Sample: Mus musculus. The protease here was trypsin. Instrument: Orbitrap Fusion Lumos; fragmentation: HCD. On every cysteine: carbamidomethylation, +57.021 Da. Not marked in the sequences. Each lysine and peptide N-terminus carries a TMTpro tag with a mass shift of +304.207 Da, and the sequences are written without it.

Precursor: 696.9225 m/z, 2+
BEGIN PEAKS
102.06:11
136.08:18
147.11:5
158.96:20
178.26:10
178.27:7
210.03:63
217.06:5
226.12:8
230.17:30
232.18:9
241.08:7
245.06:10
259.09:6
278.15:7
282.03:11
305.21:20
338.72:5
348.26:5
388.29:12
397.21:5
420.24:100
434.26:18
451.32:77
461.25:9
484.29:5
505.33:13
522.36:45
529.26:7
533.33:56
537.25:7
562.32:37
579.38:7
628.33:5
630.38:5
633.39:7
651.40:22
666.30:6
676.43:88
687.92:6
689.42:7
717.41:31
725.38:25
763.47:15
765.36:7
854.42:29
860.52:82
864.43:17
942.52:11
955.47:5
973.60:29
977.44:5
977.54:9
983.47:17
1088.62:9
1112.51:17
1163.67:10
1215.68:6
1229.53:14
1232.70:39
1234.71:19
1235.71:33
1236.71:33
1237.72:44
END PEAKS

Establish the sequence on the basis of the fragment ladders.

The precursor ion at m/z 696.9225 carries charge 2+, so its neutral mass is 1391.830 Da.

y ions, from the C-terminus, starting at water plus a proton (19.018):
y1 451.32: +432.30 = K(+304.21)
y2 579.38: +128.06 = Q
y3 676.43: +97.05 = P
y4 763.47: +87.04 = S
y5 860.52: +97.05 = P
y6 973.60: +113.08 = L/I
Between the last y ion and the whole peptide (MH+): 419.24 = D with the terminal +304.21

b ladder (N-terminus first), start = proton (1.007):
b1 420.24: +419.23 = D with the terminal +304.21
b2 533.33: +113.09 = L/I
b3 630.38: +97.05 = P
b4 717.41: +87.03 = S
b6 942.52: +225.11 = perhaps P + Q (order unknown)
From the last b ion to the whole peptide (MH+, less water): 432.31 = K(+304.21)

The match is DLPSPQK (calculated mass 1391.827 Da). The masses do not tell L from I, so that choice is not read from the ladders.

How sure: 99%
Peaks accounted for: 305.21: tag ion, 420.24: b1, 451.32: y1, 505.33: a2, 533.33: b2, 579.38: y2, 630.38: b3, 676.43: y3, 687.92: prec-H2O++, 689.42: a4, 717.41: b4, 763.47: y4, 860.52: y5, 942.52: b6, 973.60: y6